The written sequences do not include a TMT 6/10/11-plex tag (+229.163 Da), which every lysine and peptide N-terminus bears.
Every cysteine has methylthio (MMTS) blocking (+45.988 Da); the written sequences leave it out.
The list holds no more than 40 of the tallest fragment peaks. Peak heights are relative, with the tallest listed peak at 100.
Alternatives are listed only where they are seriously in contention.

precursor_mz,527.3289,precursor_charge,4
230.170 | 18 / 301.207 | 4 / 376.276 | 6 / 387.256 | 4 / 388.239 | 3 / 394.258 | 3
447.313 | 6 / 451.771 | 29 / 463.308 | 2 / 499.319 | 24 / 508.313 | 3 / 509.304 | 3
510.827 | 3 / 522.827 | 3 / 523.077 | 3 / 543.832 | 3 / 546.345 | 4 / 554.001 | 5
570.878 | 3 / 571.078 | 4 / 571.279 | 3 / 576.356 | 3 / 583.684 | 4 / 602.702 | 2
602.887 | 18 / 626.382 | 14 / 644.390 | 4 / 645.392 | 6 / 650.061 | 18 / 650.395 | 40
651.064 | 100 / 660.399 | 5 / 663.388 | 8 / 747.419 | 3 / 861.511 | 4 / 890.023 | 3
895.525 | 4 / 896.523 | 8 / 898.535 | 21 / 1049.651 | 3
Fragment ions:
| m/z | ion |
|---|---|
| 376.276 | y1 |
| 447.313 | y2 |
| 576.356 | y3 |
| 663.388 | y4 |
| 510.827 | y5++ |
| 546.345 | y6++ |
| 602.887 | y7++ |
| 660.399 | y8++ |
| 602.702 | y10+++ |
| 301.207 | b1 |
| 394.258 | b3++ |
| 451.771 | b4++ |
| 508.313 | b5++ |
| 543.832 | b6++ |
| 554.001 | b9+++ |
| 522.827 | parent-H2O++++ |
| 523.077 | parent-NH3++++ |
| 230.170 | intact tag |
Candidate: AKEDLAKSEAK - 0.99
Modifications: only the fixed ones; Bond coverage: 9 of 10; Source protein: Myosin-4 (Myh4, Q5SX39); Residues: 863-873; Order taken from the database: K2-E3

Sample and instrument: Source species: Mus musculus. Sample details: strain: C57BL/6J; material: quadriceps muscle; extract: TiO2 phosphopeptide enrichment (acetyl-lysine flow-through); sex: male; mixed groups: young, aged, aged + Corylin, pooled reference. Proteins were digested with trypsin. Instrument used: Orbitrap Fusion Lumos.